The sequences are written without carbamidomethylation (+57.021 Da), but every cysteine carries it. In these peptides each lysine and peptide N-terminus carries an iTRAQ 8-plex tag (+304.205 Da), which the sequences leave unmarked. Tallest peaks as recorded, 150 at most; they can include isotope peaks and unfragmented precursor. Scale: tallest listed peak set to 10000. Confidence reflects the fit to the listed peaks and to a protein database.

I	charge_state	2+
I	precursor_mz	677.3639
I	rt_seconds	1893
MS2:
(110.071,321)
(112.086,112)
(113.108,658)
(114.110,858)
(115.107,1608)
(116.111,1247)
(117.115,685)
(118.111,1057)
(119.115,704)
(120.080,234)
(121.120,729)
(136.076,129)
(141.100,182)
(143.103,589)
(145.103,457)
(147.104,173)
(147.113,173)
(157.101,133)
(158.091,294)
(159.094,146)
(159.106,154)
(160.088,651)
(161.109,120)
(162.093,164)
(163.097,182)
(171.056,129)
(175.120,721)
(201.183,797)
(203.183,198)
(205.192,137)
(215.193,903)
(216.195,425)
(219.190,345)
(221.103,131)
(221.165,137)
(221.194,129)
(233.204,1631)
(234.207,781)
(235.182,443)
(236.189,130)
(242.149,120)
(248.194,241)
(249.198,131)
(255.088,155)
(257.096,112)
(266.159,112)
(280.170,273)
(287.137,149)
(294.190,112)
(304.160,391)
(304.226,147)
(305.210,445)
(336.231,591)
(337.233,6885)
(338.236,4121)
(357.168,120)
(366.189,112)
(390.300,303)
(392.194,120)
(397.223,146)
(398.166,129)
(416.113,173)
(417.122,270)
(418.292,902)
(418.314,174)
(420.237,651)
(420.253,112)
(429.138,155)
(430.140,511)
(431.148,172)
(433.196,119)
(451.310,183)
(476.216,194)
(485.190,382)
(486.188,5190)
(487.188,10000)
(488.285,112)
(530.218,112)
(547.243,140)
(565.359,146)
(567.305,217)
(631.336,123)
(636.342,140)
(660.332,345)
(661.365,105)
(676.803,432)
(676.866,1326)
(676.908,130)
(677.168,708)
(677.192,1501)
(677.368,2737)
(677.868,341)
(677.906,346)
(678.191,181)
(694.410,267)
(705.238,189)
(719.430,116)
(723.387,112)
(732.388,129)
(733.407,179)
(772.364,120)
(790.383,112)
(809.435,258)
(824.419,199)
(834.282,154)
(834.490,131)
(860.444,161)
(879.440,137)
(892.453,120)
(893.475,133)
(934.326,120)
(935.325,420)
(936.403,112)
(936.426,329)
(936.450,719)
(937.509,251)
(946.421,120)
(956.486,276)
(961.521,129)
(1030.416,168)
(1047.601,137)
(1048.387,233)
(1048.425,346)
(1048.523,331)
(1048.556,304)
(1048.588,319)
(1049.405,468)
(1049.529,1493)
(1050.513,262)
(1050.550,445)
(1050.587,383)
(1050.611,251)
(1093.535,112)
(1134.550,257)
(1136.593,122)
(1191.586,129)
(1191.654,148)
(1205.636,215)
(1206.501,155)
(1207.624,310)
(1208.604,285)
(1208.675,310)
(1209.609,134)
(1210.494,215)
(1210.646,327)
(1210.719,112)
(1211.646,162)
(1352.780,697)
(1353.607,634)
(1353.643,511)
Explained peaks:
p(2+): 677.368
reporter ion: 115.107
reporter ion: 116.111
reporter ion: 118.111
b1: 418.292
reporter ion: 114.110
reporter ion: 121.120
y1: 175.120
y7: 936.450
reporter ion: 119.115
reporter ion: 117.115
reporter ion: 113.108
intact tag: 305.210
y2: 304.160
b6: 1050.587
y5: 660.332
p(2+) iso1: 677.868
a1: 390.300
y1-NH3: 158.091
b3: 694.410
y2-NH3: 287.137
b2: 565.359
y4: 547.243
immonium R-NH3: 112.086
y4-NH3: 530.218
First choice: IFEINEER [0.90]
Molecular formula: C53[13C]7H96N15[15N]O19; Theoretical neutral mass: 1352.7243 Da; Precursor mass error: -8.1 ppm; Bond coverage: 6 of 7; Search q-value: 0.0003

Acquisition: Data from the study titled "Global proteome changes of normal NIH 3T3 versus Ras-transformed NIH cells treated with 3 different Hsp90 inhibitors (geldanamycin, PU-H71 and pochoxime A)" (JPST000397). Taxonomy: Mus musculus. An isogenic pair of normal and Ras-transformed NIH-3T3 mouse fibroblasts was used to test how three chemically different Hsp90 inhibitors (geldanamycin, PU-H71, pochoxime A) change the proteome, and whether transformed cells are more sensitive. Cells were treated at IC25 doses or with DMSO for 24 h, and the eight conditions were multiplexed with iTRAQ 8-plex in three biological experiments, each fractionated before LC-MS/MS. Conditions of this sample: material: cultured fibroblast cells; time: 24 h treatment; medium: DMEM with 10% fetal bovine serum; mixed in run: normal NIH-3T3 and Ras-transformed NIH-3T3 cells treated with vehicle (DMSO), geldanamycin, PU-H71 or pochoxime A. Digest: trypsin. Mass spectrometer used: TripleTOF 5600.